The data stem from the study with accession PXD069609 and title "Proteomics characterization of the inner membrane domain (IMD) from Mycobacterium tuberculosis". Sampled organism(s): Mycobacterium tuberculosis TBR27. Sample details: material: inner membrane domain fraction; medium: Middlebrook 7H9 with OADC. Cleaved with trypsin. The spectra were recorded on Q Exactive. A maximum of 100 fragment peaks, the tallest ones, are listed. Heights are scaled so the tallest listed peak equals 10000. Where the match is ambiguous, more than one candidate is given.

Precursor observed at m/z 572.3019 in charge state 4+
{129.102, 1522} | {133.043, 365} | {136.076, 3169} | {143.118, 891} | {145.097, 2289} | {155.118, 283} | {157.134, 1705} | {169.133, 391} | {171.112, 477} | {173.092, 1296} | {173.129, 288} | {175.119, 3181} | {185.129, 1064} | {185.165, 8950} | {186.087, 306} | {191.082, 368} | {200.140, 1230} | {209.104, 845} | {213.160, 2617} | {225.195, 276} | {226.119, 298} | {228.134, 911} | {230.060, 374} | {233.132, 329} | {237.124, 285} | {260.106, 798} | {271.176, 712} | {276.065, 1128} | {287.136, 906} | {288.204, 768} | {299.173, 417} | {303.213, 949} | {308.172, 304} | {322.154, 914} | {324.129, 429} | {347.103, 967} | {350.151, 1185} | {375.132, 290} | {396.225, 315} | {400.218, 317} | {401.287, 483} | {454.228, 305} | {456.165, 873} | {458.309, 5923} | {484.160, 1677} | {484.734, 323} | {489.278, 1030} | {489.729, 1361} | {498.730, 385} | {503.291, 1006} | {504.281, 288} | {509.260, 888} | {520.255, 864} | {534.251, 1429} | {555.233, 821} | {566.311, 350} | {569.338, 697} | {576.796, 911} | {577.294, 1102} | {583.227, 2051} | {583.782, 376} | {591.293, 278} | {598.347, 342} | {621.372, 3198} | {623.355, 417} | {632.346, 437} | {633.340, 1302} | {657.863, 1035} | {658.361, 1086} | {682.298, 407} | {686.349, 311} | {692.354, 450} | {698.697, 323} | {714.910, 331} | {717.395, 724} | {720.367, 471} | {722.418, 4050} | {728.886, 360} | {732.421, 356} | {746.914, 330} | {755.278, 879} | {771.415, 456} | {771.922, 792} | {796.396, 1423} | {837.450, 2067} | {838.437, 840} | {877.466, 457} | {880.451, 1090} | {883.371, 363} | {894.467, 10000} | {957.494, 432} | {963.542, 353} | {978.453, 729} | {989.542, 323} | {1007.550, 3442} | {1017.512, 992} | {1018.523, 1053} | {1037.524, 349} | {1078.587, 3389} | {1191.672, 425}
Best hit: IVC(cam)DAHVGDKLAIGDTYGLIR [0.99]
Theoretical neutral mass: 2285.1838 Da
Matched intensity: 57%
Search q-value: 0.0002
Source protein: Phosphatidylserine decarboxylase proenzyme (psd, P9WHQ5)
Protein positions: 177-197
Species: Mycobacterium tuberculosis
Measured neutral mass: 2285.178 Da
Explained peaks:
imm. C(cam)	133.043
imm. Y	136.076
int(IG-CO)	143.118
int(LA-CO)	157.134
int(IG)	171.112
y1+	175.119
int(LA)	185.129
a2+	185.165
int(AH)	209.104
b2+	213.160
int(VC(cam))	260.106
y2-NH3+	271.176
int(C(cam)D)	276.065
y2+	288.204
int(AHV)	308.172
int(DAH)	324.129
int(C(cam)DA)	347.103
int(VC(cam)D)	375.132
int(VGDK)	400.218
y3+	401.287
y4+	458.309
int(C(cam)DAH)	484.160
y9++	504.281
y5+	621.372
y6+	722.418
y7+	837.450
y8+	894.467
y9-H2O+	989.542
y9+	1007.550
y19++	1037.524
y10+	1078.587
y11+	1191.672